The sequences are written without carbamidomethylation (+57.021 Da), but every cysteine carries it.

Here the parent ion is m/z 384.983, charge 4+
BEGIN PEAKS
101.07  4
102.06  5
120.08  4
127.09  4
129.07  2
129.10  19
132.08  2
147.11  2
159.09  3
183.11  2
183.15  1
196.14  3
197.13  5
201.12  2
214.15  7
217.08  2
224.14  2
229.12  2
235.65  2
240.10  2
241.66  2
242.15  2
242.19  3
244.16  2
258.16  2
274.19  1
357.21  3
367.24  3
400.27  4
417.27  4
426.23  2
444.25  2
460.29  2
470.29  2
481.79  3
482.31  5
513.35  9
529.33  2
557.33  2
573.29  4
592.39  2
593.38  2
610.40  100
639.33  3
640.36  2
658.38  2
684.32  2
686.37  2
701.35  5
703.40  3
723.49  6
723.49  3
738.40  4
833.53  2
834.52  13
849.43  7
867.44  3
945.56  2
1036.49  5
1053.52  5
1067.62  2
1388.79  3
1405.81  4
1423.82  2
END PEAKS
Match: LKLDSEQLPLRPK (0.99)
Modified residues: none
Formula: C69H121N19O20
Share of listed intensity explained: 68%
Backbone bonds with an ion: 11 of 12
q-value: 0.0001
Protein: CD2-associated protein (CD2AP, Q9Y5K6)
Residues: 445-457
Protein's organism: Homo sapiens
Labelled peaks: {"y5": 610.40, "y1-H2O": 129.10, "y7-NH3": 834.52, "y4": 513.35, "internal QL-CO": 214.15, "y6": 723.49, "imm. E": 102.06, "y3": 400.27, "imm. Q": 101.07, "y12-H2O": 1405.81, "y8-H2O^2+": 481.79, "b2": 242.19, "internal KLD": 357.21, "internal PLR": 367.24, "b4": 470.29, "y1": 147.11, "y2": 244.16, "internal LD": 229.12, "internal KLDS": 444.25, "y12": 1423.82, "b4^2+": 235.65, "internal LD-CO": 201.12, "b5": 557.33, "internal QL": 242.15, "y5-NH3": 593.38, "b6": 686.37, "internal SE": 217.08, "y9": 1067.62, "a6": 658.38, "a5": 529.33}

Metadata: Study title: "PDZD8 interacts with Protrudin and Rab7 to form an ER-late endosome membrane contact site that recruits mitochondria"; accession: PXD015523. Sample species: Homo sapiens. Experimental condition: strain: HCT116; material: cells; treatment: DSP crosslinking; extract: immunoprecipitation, on-bead tryptic digest. Proteolysis was carried out with trypsin. The peptides were measured on Q Exactive Plus. Charge deconvolution was applied to those fragments whose charge was readable.